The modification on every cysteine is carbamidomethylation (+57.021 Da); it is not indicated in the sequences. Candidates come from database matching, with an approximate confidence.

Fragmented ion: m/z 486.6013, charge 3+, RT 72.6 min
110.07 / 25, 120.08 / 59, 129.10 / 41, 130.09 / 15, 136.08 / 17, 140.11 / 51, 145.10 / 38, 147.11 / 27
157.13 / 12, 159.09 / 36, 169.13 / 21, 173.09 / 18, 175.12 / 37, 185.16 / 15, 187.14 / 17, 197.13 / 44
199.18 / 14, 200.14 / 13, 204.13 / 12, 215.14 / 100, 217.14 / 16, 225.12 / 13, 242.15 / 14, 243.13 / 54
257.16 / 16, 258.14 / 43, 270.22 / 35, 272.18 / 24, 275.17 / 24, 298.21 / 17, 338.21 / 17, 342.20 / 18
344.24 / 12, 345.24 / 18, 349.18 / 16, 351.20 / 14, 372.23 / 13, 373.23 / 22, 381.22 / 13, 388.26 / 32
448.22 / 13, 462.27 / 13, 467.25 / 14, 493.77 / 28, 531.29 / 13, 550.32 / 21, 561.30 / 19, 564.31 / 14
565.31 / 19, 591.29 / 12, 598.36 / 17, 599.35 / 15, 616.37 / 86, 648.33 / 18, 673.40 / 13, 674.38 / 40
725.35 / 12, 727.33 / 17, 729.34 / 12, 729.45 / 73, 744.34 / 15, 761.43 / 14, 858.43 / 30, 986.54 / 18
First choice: TAWLDGKHVVFGK (99%)
Molecular formula: C69H104N18O17
Monoisotopic mass: 1456.7827 Da
Explained intensity: 24%
Backbone bonds with an ion: 7 of 12
From protein: Peptidyl-prolyl cis-trans isomerase B (PPIB, P23284)
Location: 159-171
Species: Homo sapiens
Measured neutral mass: 1456.782 Da
Order taken from the database: T1-A2, D5-H8
Fragment annotation: 110.07 (imm H); 120.08 (imm F); 129.10 (y1-18); 130.09 (y1-17); 145.10 (a2); 147.11 (y1); 159.09 (imm W); 173.09 (b2); 204.13 (y2); 275.17 (y5^2+); 351.20 (y3); 493.77 (y9^2+); 550.32 (y10^2+); 986.54 (y9)

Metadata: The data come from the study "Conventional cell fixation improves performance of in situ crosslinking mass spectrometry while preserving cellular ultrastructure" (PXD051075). Species in the dataset: Escherichia coli and Homo sapiens. Conditions of this sample: strain: A549; material: cells; treatment: 4% formaldehyde fixation; dose: 1 mM labeling reagent; time: 30 min labeling; medium: Ham's F-12K with 10% FBS. The enzyme used for digestion was trypsin. The instrument in this experiment was Orbitrap Eclipse; ions were fragmented by HCD.